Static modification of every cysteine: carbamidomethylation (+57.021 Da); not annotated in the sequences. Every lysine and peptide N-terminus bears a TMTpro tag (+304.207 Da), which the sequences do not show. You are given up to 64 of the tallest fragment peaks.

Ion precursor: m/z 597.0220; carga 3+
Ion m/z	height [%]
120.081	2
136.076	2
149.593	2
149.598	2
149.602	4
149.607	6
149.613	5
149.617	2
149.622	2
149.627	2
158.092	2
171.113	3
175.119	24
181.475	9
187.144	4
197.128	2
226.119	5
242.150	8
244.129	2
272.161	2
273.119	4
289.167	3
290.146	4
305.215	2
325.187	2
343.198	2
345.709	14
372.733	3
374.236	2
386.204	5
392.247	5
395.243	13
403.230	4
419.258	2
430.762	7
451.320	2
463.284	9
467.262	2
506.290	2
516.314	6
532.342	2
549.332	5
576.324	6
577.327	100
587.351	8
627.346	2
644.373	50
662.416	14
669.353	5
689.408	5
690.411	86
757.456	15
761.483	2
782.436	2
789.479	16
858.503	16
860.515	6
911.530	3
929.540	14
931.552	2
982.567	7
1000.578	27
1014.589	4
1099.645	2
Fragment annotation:
- 175.119: y1+ +R
- 290.146: y2+ +N[Deamidated]
- 403.230: y3+ +L
- 516.314: y4+ +I
- 587.351: y5+ +A
- 644.373: y6+ +G
- 757.456: y7+ +L
- 858.503: y8+ +T
- 929.540: y9+ +A
- 1000.578: y10+ +A
- 1099.645: y11+ +V
- 392.247: b1+ +S
- 463.284: b2+ +A
- 577.327: b3+ +N
- 690.411: b4+ +L
- 789.479: b5+ +V
- 860.515: b6+ +A
- 931.552: b7+ +A
- 158.092: y1-NH3+
- 273.119: y2-NH3+
- 386.204: y3-NH3+
- 627.346: y6-NH3+
- 911.530: y9-H2O+
- 982.567: y10-H2O+
- 1014.589: b8-H2O+
- 549.332: a3+
- 662.416: a4+
- 761.483: a5+
- 171.113: internal VA
- 226.119: internal AAT-H2O
- 242.150: internal VAA
- 244.129: internal AAT
- 272.161: internal TLG
- 343.198: internal VAAT
- 305.215: cleaved tag
Best hit: SANLVAATLGAILN[Deamidated]R
Estimated probability: 0.99
Elemental formula: C72[13C]7H138N20[15N]2O24; Precursor mass error: +0.7 ppm; Order not fixed by the main ion series: none

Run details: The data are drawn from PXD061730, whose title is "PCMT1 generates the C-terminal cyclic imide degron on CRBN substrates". Species in the dataset: Homo sapiens and Mus musculus. Recorded for this sample: run type: fraction series; material: hippocampus; tmt channels: wild type and Crbn knockout mice (4 each); fraction: 14. Digestion enzyme: trypsin. Run on Orbitrap Eclipse, fragmented with HCD.